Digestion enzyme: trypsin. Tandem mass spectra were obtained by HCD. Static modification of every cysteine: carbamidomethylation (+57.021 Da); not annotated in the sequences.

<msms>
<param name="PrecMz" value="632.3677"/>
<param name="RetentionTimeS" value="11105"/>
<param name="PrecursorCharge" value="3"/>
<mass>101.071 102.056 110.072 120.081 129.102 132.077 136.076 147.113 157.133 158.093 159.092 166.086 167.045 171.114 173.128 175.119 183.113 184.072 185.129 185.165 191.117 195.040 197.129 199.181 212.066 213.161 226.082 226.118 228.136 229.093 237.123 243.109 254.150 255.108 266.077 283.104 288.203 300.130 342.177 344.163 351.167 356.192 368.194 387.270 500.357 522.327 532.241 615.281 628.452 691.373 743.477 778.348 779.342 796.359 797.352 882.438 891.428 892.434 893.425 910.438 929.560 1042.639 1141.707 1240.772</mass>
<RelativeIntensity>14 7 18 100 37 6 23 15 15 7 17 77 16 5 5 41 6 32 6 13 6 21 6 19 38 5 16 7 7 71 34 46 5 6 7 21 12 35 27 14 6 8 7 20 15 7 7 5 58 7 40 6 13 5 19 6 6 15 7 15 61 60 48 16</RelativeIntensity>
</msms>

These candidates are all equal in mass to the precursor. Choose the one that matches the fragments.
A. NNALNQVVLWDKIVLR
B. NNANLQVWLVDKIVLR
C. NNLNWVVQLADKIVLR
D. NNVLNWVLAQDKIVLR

A: NNALNQVVLWDKIVLR.

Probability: 99%
Interpreted peaks: {"immonium Q": 101.071, "int AL-CO": 157.133, "y1-NH3": 158.093, "immonium W": 159.092, "y1": 175.119, "int AL": 185.129, "int VL-CO": 185.165, "b2-NH3": 212.066, "int VL": 213.161, "int LN": 228.136, "b2": 229.093, "int NQ": 243.109, "b3-NH3": 283.104, "y2": 288.203, "b3": 300.130, "int NQV": 342.177, "int LNQ": 356.192, "y3": 387.270, "y4": 500.357, "y5": 628.452, "y6": 743.477, "y7": 929.560, "y8": 1042.639, "y9": 1141.707, "y10": 1240.772}